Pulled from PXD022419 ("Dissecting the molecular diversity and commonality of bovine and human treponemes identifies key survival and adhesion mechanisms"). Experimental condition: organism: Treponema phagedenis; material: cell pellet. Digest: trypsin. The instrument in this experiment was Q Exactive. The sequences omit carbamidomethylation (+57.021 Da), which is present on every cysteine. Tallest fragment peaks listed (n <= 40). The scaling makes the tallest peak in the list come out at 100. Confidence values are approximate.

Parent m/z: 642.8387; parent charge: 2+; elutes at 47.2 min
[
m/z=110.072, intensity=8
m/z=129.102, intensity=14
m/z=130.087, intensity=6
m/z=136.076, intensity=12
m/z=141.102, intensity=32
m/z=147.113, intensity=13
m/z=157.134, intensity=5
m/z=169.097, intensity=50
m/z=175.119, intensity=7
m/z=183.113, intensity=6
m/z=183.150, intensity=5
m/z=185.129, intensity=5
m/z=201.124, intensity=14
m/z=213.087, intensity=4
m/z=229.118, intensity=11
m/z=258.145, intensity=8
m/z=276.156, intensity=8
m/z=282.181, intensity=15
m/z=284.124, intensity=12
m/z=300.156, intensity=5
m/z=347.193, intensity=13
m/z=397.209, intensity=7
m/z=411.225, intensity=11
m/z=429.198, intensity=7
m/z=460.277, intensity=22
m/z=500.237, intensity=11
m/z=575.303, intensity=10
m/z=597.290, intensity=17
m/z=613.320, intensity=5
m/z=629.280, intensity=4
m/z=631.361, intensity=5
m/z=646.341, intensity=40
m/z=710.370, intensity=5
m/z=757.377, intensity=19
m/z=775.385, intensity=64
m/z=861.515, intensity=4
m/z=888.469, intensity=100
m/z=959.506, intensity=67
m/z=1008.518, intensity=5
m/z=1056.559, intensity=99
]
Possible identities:
- IDPALEADLAEK (confidence 99%)
PTMs: none | Molecular formula: C56H93N13O21 | Monoisotopic mass: 1283.6609 Da | Mass error: +1.5 ppm | Explained intensity: 90% | Precursor neutral mass: 1283.663 Da | Stretches of unproven order: I1-D2
Identified fragments:
888.469,y8
1056.559,y10
959.506,y9
775.385,y7
169.097,internal-PA
646.341,y6
141.102,internal-PA-28
460.277,y4
757.377,y7-18
597.290,internal-PALEAD
282.181,internal-PAL
129.102,y1-18
201.124,a2
347.193,y3
147.113,y1
284.124,internal-DPA
411.225,internal-PALE
229.118,b2
575.303,y5
276.156,y2
258.145,y2-18
429.198,internal-LEAD
397.209,b4
130.087,y1-17
710.370,b7
157.134,internal-AL-28
300.156,internal-ADL
185.129,internal-AL
213.087,internal-DP